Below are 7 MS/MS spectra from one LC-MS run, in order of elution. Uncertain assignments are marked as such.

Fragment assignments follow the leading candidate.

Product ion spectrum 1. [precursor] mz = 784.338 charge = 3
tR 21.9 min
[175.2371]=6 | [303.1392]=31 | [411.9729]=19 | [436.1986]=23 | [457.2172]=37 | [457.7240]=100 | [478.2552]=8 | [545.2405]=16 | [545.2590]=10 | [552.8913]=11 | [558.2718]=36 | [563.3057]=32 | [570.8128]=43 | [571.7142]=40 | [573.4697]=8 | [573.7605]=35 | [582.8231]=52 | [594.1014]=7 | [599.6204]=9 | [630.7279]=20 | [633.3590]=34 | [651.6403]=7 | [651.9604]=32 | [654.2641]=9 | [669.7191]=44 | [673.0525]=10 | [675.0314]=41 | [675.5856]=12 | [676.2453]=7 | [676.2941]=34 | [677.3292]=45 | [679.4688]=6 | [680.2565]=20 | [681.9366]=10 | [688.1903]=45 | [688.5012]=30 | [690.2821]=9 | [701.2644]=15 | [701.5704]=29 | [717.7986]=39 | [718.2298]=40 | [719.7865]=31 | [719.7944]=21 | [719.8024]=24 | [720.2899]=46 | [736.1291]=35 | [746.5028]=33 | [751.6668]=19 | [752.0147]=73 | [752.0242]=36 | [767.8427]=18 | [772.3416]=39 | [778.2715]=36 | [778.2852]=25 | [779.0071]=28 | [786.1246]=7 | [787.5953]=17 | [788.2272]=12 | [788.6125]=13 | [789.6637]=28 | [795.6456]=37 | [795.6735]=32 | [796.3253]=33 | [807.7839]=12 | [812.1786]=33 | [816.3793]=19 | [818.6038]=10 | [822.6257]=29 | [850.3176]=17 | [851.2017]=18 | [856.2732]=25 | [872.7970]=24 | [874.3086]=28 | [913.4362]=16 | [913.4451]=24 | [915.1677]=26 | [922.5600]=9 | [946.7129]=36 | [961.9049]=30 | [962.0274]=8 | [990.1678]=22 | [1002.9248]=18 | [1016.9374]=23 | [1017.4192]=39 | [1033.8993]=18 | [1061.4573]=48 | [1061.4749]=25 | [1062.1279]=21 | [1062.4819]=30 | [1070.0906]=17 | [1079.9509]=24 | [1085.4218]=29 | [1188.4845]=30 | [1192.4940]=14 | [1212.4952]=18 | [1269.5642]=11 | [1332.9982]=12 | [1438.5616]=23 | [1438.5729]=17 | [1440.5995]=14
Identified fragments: 720.2899: b12²⁺+i; 457.2172: y9²⁺; 719.7865: b12²⁺; 1079.9509: b20-H2O²⁺; 1016.9374: y18-NH3²⁺; 1438.5616: b12; 816.3793: y8; 751.6668: parent-H3PO4³⁺; 767.8427: b14-H3PO4²⁺; 913.4362: y9
Putative peptide: TEAQDLC(+57.02)RAS(+79.97)PEPPGPESSSR [35%]; or T(+79.97)EAQDLC(+57.02)RASPEPPGPESSSR [20%]

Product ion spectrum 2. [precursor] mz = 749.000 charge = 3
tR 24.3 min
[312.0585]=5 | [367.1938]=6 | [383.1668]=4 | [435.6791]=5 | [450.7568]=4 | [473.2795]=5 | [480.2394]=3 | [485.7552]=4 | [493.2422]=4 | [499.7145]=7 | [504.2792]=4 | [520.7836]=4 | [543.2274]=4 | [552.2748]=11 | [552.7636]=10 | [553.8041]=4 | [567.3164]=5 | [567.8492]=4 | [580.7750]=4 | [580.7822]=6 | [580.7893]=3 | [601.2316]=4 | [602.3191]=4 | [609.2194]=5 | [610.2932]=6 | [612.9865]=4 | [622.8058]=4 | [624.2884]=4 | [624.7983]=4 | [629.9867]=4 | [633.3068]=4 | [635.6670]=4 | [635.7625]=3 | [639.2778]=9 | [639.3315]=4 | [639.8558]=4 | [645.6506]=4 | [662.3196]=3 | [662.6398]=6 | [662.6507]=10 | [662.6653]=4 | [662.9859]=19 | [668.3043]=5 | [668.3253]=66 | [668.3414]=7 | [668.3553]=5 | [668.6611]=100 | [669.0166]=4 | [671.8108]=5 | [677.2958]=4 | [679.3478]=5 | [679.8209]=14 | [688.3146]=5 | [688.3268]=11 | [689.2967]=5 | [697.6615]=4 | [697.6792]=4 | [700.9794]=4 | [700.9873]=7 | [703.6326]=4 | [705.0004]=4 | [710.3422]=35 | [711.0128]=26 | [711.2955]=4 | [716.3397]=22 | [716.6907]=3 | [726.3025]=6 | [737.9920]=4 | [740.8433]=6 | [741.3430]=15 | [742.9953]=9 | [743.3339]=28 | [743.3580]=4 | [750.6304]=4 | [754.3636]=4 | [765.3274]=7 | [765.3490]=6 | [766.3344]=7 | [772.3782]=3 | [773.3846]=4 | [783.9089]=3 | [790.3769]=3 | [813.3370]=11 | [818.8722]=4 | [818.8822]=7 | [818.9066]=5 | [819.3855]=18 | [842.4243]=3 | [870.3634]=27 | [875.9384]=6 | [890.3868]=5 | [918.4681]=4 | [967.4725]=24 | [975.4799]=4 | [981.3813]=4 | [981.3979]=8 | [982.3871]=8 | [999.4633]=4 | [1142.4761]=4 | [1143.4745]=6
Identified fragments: 743.3339: parent-NH3³⁺; 870.3634: y8; 967.4725: y18²⁺; 716.3397: parent-H3PO4³⁺; 679.8209: b13-NH3²⁺; 813.3370: y7; 552.2748: b10²⁺; 688.3268: b13²⁺; 639.2778: y5; 742.9953: parent-H2O³⁺; 981.3979: y9-NH3; 499.7145: y9²⁺; 818.8822: y15²⁺; 765.3274: b7; 726.3025: y6; 740.8433: y14²⁺; 312.0585: b3; 435.6791: y8²⁺; 609.2194: b6; 918.4681: y18-H3PO4²⁺; 624.2884: b12²⁺; 975.4799: b9; 543.2274: y10²⁺; 1142.4761: y11; 639.3315: b13-H3PO4²⁺; 700.9794: y19³⁺; 383.1668: b7²⁺; 580.7750: b11²⁺; 635.7625: y12²⁺; 772.3782: y8-H3PO4
Putative peptide: GSS(+79.97)PSIRPIQGSQGSSS(+79.97)PVEK [80%]; or GS(+79.97)SPSIRPIQGSQGSSS(+79.97)PVEK [15%]

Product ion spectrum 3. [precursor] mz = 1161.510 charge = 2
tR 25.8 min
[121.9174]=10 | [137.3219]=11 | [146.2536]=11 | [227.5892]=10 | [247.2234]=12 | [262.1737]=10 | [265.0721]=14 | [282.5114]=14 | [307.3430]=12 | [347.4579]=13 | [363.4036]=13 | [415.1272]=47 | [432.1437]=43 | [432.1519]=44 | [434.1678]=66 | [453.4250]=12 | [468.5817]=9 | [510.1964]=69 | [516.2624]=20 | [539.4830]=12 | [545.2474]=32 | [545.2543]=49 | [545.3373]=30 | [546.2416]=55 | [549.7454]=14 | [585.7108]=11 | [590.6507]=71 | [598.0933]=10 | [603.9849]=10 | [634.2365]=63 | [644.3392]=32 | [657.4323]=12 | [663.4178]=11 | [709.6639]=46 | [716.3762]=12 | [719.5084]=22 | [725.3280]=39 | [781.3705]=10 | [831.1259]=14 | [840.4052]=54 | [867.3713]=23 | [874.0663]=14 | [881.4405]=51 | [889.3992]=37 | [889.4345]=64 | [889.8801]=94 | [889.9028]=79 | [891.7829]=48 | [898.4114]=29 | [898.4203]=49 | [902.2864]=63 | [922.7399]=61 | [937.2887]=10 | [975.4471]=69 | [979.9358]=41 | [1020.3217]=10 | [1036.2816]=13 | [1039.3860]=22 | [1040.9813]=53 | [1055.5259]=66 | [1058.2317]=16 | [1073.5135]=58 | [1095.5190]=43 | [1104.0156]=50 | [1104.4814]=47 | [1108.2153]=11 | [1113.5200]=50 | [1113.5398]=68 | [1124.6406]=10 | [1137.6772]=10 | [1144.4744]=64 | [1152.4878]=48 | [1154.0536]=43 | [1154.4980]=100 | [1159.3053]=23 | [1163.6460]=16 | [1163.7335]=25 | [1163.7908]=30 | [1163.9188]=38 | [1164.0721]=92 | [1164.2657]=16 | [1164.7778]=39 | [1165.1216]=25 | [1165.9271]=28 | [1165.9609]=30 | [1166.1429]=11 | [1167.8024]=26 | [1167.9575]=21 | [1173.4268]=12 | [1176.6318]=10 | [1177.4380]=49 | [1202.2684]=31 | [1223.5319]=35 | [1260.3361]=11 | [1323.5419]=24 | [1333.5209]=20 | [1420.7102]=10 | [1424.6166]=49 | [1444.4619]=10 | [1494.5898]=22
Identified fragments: 889.9028: y16²⁺+i; 1055.5259: y10; 840.4052: y16-H3PO4²⁺; 1424.6166: y13; 1152.4878: parent-H2O²⁺; 1104.4814: y20²⁺; 415.1272: b4-NH3; 432.1519: b4; 889.3992: y16²⁺; 545.2474: b5; 644.3392: y6; 898.4114: b8; 1323.5419: y12
Putative peptide: NEMGIPQQTTS(+79.97)PENAGPQNTK [80%]; or NEMGIPQQTT(+79.97)SPENAGPQNTK [5%]

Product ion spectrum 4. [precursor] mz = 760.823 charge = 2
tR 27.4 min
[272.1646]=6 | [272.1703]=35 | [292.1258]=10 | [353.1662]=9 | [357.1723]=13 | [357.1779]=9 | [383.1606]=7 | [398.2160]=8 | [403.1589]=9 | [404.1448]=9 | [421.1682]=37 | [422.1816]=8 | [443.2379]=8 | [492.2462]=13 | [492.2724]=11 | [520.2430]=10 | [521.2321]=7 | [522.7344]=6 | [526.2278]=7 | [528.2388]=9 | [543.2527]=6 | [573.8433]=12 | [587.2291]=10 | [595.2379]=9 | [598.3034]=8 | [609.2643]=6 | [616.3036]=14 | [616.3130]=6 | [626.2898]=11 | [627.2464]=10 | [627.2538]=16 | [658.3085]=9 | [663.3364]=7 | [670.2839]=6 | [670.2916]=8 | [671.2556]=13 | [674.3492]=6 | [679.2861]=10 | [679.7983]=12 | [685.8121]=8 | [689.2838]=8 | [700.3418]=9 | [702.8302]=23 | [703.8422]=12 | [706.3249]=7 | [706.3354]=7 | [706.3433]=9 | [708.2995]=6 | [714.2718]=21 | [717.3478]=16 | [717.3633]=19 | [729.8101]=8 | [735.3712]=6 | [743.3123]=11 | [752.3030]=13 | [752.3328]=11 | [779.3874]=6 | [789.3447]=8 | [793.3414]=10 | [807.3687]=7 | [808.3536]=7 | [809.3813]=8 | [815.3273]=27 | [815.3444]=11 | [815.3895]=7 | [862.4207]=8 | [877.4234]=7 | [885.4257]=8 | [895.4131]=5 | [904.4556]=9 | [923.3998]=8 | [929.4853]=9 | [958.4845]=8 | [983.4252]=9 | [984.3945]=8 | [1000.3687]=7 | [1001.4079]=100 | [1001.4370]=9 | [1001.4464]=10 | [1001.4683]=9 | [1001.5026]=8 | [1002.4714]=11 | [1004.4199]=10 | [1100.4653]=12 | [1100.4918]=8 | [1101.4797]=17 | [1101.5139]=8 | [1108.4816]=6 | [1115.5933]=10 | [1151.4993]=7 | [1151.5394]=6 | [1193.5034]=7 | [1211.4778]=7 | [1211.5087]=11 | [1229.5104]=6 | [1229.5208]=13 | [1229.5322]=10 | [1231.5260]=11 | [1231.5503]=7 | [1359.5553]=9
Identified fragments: 1001.4079: y8; 421.1682: b3; 272.1703: y2; 815.3273: y7; 714.2718: y6; 717.3478: y7-H3PO4; 616.3036: y6-H3PO4; 752.3030: parent-NH3²⁺; 1229.5208: y10; 492.2462: a4; 357.1723: int. QEV; 1100.4653: y9; 1211.5087: y10-H2O; 292.1258: b2; 679.2861: y11²⁺; 627.2464: y5; 520.2430: b4; 404.1448: b3-NH3; 403.1589: b3-H2O; 789.3447: b6-H2O; 984.3945: y8-NH3; 689.2838: b5-NH3; 807.3687: b6; 706.3249: b5; 1151.4993: b10-H3PO4; 670.2839: y11-H2O²⁺; 543.2527: int. QEVW
Putative peptide: YQEVWTSSTS(+79.97)PR [95%]
Modified residues: phosphorylation on S10

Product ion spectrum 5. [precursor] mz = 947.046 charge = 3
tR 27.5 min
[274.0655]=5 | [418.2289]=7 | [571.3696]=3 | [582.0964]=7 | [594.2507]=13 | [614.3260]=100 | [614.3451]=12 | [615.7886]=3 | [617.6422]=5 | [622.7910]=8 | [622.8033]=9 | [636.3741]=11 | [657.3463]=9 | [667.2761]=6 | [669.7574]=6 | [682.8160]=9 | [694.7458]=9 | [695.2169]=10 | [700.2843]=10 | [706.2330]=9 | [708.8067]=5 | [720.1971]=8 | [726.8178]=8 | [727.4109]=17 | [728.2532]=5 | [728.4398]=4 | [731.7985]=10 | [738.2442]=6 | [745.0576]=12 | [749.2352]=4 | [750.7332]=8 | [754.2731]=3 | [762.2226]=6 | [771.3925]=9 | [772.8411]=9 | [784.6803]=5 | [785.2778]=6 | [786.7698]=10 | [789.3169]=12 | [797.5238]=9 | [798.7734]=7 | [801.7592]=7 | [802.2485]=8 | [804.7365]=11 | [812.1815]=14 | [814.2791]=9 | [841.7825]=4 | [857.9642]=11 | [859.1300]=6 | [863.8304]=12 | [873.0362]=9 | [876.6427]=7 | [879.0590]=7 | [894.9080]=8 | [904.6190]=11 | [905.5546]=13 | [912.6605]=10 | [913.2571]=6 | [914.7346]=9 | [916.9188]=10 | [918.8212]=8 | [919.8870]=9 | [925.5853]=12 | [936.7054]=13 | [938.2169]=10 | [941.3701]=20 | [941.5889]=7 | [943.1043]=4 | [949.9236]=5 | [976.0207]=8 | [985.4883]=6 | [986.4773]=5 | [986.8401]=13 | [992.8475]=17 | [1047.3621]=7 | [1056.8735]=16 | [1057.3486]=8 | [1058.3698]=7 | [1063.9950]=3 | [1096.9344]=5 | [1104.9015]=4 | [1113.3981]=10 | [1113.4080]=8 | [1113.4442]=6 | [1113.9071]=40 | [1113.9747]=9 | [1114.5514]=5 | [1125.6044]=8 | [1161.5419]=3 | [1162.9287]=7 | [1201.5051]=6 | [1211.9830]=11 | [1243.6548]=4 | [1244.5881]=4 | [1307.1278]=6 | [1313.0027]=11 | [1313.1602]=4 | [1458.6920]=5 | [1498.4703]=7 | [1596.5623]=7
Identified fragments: 614.3260: y5; 941.3701: parent-NH3³⁺; 727.4109: y6; 1056.8735: b17²⁺; 1113.4080: b18²⁺; 918.8212: b15-H2O²⁺; 798.7734: b13²⁺; 1596.5623: b13; 985.4883: y8; 1114.5514: y9; 728.2532: b6; 1104.9015: b18-NH3²⁺; 749.2352: b12²⁺
Putative peptide: S(+79.97)QTTTERDS(+79.97)DTDVEEEELPVENR [30%]; or S(+79.97)QTTTERDSDT(+79.97)DVEEEELPVENR [20%]; or S(+79.97)QTT(+79.97)TERDSDTDVEEEELPVENR [10%]; or S(+79.97)QTTT(+79.97)ERDSDTDVEEEELPVENR [5%]

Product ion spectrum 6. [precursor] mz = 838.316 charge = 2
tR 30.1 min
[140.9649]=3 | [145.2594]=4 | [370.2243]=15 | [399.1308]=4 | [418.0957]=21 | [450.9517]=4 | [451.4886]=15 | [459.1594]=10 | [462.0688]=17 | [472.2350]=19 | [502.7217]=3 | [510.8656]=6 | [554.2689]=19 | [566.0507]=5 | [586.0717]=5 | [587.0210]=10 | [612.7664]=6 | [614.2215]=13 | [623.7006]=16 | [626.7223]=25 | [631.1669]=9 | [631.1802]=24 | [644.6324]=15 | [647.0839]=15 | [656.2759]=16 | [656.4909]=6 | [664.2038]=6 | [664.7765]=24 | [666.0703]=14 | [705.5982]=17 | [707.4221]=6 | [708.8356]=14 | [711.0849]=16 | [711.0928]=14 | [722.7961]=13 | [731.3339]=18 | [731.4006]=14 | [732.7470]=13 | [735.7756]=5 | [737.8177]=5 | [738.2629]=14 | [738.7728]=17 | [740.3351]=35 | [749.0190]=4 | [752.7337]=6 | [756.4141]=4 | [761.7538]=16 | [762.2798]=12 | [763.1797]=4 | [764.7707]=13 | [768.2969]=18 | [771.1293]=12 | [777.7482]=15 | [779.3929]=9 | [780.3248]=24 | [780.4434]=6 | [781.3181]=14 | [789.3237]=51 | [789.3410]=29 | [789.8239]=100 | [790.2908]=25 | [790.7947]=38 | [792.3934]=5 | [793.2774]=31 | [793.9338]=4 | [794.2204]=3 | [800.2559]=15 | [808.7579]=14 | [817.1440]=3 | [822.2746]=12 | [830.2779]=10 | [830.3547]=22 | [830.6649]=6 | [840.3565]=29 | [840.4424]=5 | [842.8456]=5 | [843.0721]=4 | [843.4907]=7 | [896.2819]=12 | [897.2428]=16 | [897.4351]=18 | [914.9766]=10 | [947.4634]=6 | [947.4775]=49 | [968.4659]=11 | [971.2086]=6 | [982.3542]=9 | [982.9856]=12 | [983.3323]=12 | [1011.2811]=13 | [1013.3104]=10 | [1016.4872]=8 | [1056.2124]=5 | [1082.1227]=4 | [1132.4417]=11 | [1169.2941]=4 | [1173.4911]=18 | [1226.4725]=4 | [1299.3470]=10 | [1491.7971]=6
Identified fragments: 789.3237: parent-H3PO4²⁺; 947.4775: y8; 664.7765: y12-NH3²⁺; 631.1802: b6-H3PO4; 418.0957: b3; 897.2428: b8; 1011.2811: b9; 779.3929: y6; 1016.4872: y9-H3PO4
Putative peptide: YS(+79.97)SSGS(+79.97)PANSFHFK [25%]; or Y(+79.97)SSSGS(+79.97)PANSFHFK [25%]; or YSS(+79.97)SGS(+79.97)PANSFHFK [20%]; or YSSS(+79.97)GS(+79.97)PANSFHFK [10%]

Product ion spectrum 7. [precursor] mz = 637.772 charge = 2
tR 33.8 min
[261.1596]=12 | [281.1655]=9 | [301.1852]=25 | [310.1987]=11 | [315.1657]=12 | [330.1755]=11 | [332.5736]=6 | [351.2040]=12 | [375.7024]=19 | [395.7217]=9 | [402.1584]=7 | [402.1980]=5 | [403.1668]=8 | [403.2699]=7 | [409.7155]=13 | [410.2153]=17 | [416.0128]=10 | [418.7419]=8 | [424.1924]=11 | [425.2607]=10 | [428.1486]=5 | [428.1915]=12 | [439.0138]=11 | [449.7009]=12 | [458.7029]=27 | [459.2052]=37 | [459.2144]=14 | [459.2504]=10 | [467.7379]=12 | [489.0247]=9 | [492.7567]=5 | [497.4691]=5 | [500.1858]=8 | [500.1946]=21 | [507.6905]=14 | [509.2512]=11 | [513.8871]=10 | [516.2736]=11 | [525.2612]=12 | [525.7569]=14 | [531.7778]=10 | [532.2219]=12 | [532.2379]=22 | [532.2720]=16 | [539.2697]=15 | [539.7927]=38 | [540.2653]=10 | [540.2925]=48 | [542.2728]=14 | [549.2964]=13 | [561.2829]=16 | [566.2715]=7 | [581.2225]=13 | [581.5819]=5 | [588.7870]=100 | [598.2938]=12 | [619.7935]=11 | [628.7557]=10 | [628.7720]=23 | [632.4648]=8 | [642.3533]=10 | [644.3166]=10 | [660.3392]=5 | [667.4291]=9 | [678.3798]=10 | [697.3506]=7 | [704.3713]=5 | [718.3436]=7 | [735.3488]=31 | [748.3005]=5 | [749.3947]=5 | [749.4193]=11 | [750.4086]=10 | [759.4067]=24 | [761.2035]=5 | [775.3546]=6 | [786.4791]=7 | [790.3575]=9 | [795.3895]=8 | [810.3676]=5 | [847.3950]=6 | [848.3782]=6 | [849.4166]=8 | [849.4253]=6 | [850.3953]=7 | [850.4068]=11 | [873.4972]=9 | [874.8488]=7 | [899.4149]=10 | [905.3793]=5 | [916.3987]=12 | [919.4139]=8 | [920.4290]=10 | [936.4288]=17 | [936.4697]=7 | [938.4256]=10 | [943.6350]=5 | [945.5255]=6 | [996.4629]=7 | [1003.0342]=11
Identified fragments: 588.7870: parent-H3PO4²⁺; 458.7029: y8-H3PO4²⁺; 628.7720: parent-H2O²⁺; 532.2379: y9-H3PO4²⁺; 500.1946: b8²⁺; 539.2697: y5-H3PO4; 507.6905: y8²⁺; 581.2225: y9²⁺; 916.3987: y8-H3PO4; 261.1596: b2; 424.1924: y7²⁺; 330.1755: b3-H3PO4; 500.1858: y4; 847.3950: y7; 775.3546: b6; 749.3947: y7-H3PO4
Putative peptide: LFS(+79.97)PLHS(+79.97)GTR [75%]; or LFS(+79.97)PLHSGT(+79.97)R [20%]

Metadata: Sample origin: Homo sapiens. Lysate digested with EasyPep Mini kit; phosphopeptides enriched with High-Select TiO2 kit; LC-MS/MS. Sample conditions: strain: HEK293T; material: cell lysate; extract: TiO2 phosphopeptide enrichment; genotype: GFP only (control). Protease used: trypsin.